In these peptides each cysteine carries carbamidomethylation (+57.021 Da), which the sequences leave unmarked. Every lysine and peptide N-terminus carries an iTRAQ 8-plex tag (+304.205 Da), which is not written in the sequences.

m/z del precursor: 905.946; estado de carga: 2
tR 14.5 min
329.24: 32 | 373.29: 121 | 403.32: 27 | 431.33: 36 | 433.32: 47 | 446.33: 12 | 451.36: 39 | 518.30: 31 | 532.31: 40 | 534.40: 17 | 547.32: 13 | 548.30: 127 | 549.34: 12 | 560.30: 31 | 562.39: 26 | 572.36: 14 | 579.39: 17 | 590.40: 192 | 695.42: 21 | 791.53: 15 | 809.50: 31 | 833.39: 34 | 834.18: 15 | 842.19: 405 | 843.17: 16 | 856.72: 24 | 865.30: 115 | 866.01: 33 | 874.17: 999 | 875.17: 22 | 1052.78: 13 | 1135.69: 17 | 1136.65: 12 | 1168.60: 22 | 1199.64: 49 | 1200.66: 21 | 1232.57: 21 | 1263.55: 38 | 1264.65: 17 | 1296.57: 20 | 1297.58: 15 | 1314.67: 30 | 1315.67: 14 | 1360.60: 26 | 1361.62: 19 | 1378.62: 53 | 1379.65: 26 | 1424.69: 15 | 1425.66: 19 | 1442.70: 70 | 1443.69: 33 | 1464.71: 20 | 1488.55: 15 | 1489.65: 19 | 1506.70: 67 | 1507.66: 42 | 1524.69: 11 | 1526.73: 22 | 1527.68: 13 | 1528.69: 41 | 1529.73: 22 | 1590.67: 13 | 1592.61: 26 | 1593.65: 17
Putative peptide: QDFNM[Oxidation]M[Oxidation]EQK
Match confidence: 90%
Mods: oxidation on M5 and oxidation on M6 | Theoretical neutral mass: 1809.8851 Da | Explained intensity: 12% | Bonds covered: 6 of 8 | Source protein: Alpha-adducin (Add1, Q63028) | Location: 47-55 | Precursor neutral mass: 1809.877 Da | Stretches of unproven order: M5-E7
Fragment annotation:
y1: 451.36
y2: 579.39
y7: 1263.55
y8: 1378.62
b2: 548.30
b3: 695.42
b4: 809.50
b7: 1232.57
y2-NH3: 562.39
b2 iso1: 549.34
y7 iso1: 1264.65
y8 iso1: 1379.65

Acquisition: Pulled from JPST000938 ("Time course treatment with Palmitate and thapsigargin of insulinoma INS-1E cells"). The sample was sourced from Rattus rattus. Sample details: material: INS-1E insulinoma cells; strain: INS-1E. Digested with trypsin. MS2 spectra: CID, acquired on LTQ Orbitrap Velos. Fragments were measured at unit resolution, so match them within 0.5 m/z.